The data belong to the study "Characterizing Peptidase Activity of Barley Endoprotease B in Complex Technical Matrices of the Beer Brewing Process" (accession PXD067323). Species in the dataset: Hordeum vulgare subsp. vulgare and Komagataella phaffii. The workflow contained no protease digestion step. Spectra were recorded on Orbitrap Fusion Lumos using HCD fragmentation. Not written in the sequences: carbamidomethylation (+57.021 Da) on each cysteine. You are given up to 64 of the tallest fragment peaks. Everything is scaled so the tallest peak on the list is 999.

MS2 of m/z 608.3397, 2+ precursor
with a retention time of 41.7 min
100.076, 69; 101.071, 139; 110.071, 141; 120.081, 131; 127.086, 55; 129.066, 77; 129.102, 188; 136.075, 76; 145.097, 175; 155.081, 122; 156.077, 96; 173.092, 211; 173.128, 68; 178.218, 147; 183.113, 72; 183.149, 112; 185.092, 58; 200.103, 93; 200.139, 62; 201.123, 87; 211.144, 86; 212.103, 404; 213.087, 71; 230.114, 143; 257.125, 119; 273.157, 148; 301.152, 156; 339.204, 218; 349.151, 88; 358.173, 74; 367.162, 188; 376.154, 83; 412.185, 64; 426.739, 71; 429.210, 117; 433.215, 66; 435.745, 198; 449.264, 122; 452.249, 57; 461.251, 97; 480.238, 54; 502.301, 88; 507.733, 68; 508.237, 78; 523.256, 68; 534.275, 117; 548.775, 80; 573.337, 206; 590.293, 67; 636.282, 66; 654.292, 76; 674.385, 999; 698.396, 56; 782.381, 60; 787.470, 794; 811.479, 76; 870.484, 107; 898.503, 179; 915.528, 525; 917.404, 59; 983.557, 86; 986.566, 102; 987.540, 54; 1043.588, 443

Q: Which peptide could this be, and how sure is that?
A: ATGAQITARIVD
Certainty: very strong

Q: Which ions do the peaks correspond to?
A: 101.071 imm Q, 129.066 GA internal, 145.097 a2, 155.081 b2-H2O, 173.092 b2, 200.103 AQ internal, 212.103 b3-H2O, 230.114 b3, 257.125 GAQ internal, 273.157 a4, 301.152 b4, 358.173 TGAQ internal, 412.185 b5-NH3, 426.739 b9-H2O++, 429.210 b5, 435.745 b9++, 449.264 y8-H2O++, 502.301 y4, 573.337 y5, 674.385 y6, 787.470 y7, 870.484 b9, 898.503 y8-NH3, 915.528 y8, 986.566 y9, 1043.588 y10

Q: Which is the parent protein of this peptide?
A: Barwin domain-containing protein (LOC123441119, A0A8I7B6J1, Hordeum vulgare), residues 94 to 105 (shared; other genes: 2).

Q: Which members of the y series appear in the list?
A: y4, y5, y6, y7, y8, y9 and y10.